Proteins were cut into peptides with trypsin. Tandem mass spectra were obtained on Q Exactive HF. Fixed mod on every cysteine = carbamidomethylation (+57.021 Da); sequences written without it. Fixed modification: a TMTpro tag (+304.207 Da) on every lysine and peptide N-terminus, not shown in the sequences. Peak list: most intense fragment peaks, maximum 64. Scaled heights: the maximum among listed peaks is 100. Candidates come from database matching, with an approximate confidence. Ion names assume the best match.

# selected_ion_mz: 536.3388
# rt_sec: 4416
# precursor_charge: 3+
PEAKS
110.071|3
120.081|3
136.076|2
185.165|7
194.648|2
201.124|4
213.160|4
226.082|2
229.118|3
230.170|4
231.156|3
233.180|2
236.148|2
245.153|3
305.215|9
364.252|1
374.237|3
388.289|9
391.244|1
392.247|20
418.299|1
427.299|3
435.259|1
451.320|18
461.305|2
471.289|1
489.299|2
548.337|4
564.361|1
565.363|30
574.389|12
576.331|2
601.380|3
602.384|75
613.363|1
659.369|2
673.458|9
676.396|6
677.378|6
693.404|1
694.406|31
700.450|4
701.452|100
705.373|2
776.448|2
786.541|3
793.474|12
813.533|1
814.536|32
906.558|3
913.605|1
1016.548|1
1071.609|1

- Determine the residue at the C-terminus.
  That is lysine (K).

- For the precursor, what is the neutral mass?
  Mass (neutral) 1605.995 Da, computed as (m/z − 1.00728) × 3.

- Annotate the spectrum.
  m/z 451.320: y1
m/z 565.363: y2
m/z 694.406: y3
m/z 793.474: y4
m/z 906.558: y5
m/z 392.247: b1
m/z 489.299: b2
m/z 602.384: b3
m/z 701.452: b4
m/z 814.536: b5
m/z 913.605: b6
m/z 548.337: y2-NH3
m/z 676.396: y3-H2O
m/z 677.378: y3-NH3
m/z 776.448: y4-NH3
m/z 471.289: b2-H2O
m/z 364.252: a1
m/z 461.305: a2
m/z 574.389: a3
m/z 673.458: a4
m/z 786.541: a5
m/z 185.165: IV-CO internal
m/z 201.124: VE-CO internal
m/z 213.160: IV internal
m/z 229.118: VE internal
m/z 305.215: tag ion

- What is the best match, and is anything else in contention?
  SPIVLVENK (very strong, 99%)

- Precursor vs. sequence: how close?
  Calculated m/z 536.3390 implies an error of -0.3 ppm.

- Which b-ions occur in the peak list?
  b1, b2, b3, b4, b5 and b6.

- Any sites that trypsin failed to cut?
  No missed cleavages.